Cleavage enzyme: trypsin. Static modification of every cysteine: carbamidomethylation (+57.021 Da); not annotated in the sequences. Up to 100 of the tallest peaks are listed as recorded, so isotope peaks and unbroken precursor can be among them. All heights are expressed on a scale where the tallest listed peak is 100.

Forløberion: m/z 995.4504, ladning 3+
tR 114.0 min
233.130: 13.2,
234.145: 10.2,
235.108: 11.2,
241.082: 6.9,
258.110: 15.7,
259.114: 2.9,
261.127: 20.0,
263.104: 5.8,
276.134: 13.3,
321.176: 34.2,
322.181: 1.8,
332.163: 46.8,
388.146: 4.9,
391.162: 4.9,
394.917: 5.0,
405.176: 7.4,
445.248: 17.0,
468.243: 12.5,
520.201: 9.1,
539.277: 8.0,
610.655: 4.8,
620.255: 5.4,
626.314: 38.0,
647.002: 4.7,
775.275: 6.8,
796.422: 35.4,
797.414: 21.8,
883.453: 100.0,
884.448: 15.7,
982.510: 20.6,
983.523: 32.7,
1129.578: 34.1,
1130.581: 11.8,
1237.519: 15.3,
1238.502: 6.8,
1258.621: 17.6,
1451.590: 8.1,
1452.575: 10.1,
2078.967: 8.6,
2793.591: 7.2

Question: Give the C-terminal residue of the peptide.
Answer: Lysine, symbol K.

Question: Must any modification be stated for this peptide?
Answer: Yes. To report: oxidation on M1.

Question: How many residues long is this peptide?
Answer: Length: 28 residues.

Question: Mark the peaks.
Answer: 883.453 (y_9), 332.163 (b_3), 626.314 (y_6), 796.422 (y_8), 321.176 (y_3), 1129.578 (y_11), 982.510 (y_10), 261.127 (b_2), 1258.621 (y_12), 445.248 (b_4), 258.110 (internal QE), 1237.519 (b_12), 276.134 (internal FQ), 233.130 (a_2), 468.243 (y_4), 1130.581 (y_11 isotope), 235.108 (internal FS), 234.145 (y_2), 520.201 (internal DFQE), 1451.590 (b_14), 539.277 (y_5), 405.176 (internal FQE), 263.104 (internal FD), 391.162 (internal DFQ), 259.114 (internal QE isotope), 322.181 (y_3 isotope)

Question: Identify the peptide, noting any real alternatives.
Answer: {"M(+15.99)IAIFDEDGGGDVDFQEFVSGLSAFSSK": "90%"}